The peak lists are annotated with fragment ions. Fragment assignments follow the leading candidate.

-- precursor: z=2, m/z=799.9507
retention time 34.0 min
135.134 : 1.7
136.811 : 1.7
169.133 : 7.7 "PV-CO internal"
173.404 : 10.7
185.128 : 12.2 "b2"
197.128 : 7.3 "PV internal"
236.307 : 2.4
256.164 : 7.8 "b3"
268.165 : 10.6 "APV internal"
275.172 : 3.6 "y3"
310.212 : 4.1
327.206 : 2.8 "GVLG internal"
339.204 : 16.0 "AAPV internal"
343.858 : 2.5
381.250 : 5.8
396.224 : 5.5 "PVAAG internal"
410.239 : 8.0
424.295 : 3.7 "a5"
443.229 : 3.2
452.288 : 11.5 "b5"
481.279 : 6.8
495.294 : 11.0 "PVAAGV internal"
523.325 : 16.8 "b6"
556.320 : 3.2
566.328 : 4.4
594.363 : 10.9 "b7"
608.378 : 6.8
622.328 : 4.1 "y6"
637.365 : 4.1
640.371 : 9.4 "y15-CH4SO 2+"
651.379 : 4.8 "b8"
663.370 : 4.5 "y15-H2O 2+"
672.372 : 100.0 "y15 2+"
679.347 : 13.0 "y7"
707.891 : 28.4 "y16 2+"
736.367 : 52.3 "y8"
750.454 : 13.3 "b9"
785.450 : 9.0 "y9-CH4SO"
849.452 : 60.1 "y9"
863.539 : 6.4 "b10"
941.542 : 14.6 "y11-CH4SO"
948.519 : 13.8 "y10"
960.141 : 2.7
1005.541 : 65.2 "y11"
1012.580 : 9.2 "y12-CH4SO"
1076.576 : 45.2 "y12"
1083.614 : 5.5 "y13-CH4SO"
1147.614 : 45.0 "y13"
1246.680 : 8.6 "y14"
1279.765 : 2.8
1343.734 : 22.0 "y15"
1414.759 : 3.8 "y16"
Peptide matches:
1. IAAPVAAGVLGGSM(ox)LGAK, probability 99%
Error: +0.4 ppm | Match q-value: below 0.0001 | Organism: Ferrimicrobium acidiphilum | Order taken from the database: I1-A2, S13-L15, G16-K18

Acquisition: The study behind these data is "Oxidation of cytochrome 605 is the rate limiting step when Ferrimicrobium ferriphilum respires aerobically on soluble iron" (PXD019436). The sample under study is from Ferrimicrobium acidiphilum DSM 19497. Experimental condition: strain: DSM 19497; material: cells. The peptides come from proteins digested with trypsin. Note that the data were acquired on Orbitrap Fusion with HCD fragmentation.